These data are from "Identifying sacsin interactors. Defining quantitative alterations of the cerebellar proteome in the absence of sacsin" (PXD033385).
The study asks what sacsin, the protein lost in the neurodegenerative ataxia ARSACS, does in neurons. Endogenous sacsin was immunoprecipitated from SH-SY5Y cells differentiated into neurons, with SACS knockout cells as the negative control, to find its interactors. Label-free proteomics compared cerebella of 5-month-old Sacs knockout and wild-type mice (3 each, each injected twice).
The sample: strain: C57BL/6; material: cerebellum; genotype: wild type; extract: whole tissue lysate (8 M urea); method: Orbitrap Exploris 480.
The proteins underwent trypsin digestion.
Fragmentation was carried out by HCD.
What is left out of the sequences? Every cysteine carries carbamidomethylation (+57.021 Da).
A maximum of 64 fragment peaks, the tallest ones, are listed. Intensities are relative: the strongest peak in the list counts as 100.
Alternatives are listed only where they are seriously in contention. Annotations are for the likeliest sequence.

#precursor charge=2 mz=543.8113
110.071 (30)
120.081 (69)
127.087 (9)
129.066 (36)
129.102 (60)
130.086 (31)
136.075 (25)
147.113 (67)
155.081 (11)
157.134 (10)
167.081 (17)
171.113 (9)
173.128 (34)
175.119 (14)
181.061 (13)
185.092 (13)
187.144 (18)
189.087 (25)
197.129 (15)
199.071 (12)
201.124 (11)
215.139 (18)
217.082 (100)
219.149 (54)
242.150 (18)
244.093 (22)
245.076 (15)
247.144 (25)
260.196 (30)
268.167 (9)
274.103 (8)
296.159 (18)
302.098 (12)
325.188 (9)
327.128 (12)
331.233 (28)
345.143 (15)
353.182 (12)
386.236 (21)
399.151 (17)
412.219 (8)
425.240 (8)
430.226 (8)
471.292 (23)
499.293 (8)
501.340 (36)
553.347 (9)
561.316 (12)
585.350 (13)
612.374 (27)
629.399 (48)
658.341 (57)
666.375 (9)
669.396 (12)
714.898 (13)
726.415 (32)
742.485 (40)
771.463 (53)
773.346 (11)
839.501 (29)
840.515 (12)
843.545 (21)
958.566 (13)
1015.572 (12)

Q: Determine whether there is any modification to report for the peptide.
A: No, none to report.

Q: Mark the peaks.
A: y1 147.113; y2 260.196; y3 331.233; y5 501.340; y6 629.399; y7 742.485; y8 843.545; y9 958.566; y10 1015.572; b2 129.066; b3 244.093; b4 345.143; y1-H2O 129.102; y1-NH3 130.086; y6-NH3 612.374; y10-H2O++ 499.293; b4-H2O 327.128; int GIA 242.150; int GDT 274.103

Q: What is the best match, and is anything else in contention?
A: AGDTLQGIALK (confidence 99%)

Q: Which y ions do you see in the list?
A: y1, y2, y3, y5, y6, y7, y8, y9 and y10.

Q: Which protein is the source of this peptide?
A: LysM and putative peptidoglycan-binding domain-containing protein 2 (LYSMD2, Q8IV50, Homo sapiens), residues 77 to 87 (other genes whose proteins hold it: 1).

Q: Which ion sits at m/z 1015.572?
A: The ion y10 accounts for m/z 1015.572: the last 10 residues (GDTLQGIALK), charge 1+.

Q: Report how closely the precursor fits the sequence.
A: The mass error is 0.0 ppm, as the calculated m/z is 543.8113.